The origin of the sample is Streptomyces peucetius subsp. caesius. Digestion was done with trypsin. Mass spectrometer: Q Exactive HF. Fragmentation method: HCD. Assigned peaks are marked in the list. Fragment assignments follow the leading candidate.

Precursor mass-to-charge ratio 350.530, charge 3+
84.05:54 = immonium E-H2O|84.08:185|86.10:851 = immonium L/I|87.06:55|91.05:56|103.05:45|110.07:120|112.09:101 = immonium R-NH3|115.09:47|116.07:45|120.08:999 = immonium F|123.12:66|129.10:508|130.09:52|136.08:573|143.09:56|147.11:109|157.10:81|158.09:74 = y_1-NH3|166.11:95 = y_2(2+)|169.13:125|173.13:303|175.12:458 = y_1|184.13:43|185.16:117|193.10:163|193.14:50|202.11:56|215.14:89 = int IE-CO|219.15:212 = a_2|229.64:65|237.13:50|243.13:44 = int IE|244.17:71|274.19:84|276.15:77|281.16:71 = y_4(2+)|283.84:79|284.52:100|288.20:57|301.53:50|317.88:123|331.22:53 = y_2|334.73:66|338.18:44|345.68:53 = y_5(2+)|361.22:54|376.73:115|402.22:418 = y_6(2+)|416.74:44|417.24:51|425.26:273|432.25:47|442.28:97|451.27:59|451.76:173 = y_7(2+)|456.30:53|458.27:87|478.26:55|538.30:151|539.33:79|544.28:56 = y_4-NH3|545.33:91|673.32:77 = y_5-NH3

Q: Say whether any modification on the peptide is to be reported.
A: No modification to report.

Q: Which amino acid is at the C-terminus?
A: Arginine, R.

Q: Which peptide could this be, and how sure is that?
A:
- FVIETERR	99%

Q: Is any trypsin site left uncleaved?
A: The number of missed sites is 1: after R7.